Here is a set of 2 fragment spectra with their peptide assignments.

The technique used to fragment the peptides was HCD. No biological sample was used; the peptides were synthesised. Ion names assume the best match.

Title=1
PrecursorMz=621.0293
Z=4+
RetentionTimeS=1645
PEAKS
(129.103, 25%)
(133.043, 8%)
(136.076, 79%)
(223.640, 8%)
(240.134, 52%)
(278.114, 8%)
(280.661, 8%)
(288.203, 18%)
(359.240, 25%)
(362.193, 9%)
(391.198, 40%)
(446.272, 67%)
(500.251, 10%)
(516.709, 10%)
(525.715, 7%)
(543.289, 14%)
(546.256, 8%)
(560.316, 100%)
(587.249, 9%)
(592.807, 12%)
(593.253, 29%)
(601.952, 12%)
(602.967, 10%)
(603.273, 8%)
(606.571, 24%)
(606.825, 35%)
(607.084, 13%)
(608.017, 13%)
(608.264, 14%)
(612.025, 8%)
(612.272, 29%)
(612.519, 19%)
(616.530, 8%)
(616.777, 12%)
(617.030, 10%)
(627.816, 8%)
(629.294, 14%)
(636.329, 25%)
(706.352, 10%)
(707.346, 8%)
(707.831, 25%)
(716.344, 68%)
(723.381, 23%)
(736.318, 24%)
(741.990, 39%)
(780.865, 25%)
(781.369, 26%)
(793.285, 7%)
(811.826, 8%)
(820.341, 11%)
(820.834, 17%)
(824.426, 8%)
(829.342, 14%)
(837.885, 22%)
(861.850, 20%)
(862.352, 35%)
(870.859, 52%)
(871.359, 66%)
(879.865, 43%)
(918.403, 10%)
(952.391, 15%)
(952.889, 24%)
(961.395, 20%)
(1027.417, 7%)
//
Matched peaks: 288.203: y2 +LR | 359.240: y3 +A | 446.272: y4 +S | 223.640: y4^2+ | 560.316: y5 +N | 280.661: y5^2+ | 723.381: y6 +Y | 362.193: y6^2+ | 824.426: y7 +T | 636.329: y11^2+ | 716.344: y12^2+ +C(cam) | 780.865: y13^2+ +E | 837.885: y14^2+ +N | 612.272: y15^3+ +C(cam) | 741.990: y18^3+ +PYE | 525.715: b8^2+ | 829.342: b13^2+ | 879.865: b14^2+ +T | 961.395: b15^2+ +Y | 543.289: y5-17 | 706.352: y6-17 | 627.816: y11-17^2+ | 707.346: y12-18^2+ | 707.831: y12-17^2+ | 240.134: b2-18 | 500.251: b4-18 | 629.294: b5-18 | 516.709: b8-18^2+ | 820.341: b13-18^2+ | 820.834: b13-17^2+ | 870.859: b14-18^2+ | 871.359: b14-17^2+ | 952.391: b15-18^2+ | 952.889: b15-17^2+ | 616.530: p-18^4+ | 616.777: p-17^4+ | 278.114: int YN | 793.285: int PYEC(cam)NE | 133.043: imm(C(cam)) | 136.076: imm(Y) | 617.030: p-17^4+ 13C | 781.369: y13^2+ 13C
Top candidate: EKPYEC(cam)NEC(cam)GRSFTYNSALR
Probability correct: 0.99
Modifications: carbamidomethylation on C6 and carbamidomethylation on C9
Calculated mass: 2480.0849 Da

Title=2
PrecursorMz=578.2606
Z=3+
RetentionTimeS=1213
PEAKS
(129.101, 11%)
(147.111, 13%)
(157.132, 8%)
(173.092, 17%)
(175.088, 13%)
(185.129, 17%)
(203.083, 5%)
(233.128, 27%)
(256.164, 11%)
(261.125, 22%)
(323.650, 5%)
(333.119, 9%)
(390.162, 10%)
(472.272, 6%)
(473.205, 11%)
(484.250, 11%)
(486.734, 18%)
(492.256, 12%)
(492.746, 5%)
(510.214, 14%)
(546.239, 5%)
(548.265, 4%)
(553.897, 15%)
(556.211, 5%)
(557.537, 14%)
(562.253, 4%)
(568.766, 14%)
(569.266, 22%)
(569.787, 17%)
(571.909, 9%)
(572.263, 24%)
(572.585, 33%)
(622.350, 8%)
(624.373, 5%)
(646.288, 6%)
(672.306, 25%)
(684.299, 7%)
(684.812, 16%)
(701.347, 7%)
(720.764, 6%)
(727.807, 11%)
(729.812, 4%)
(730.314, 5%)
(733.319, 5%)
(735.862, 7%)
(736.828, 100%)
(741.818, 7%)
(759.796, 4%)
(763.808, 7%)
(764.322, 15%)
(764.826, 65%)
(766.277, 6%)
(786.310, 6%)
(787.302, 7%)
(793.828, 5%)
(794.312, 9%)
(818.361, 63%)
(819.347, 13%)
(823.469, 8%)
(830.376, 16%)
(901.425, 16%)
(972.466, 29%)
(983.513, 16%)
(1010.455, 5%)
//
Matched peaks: 147.111: y1 +K | 622.350: y5 | 484.250: y8^2+ +C(cam)GK | 672.306: y11^2+ +C(cam)SE | 736.828: y12^2+ +E | 818.361: y13^2+ +Y | 261.125: b2 +PY | 390.162: b3 +E | 766.277: b6 +C(cam)SE | 556.211: b9^2+ +C(cam)GK | 729.812: b12^2+ +TFV | 793.828: b13^2+ +Q | 129.101: y1-18 | 233.128: a2 | 572.263: p-18^3+ | 572.585: p-17^3+ | 730.314: b12^2+ 13C
Top candidate: PYEC(cam)SEC(cam)GKTFVQK
Probability correct: 0.99
Modifications: carbamidomethylation on C4 and carbamidomethylation on C7
Calculated mass: 1731.7596 Da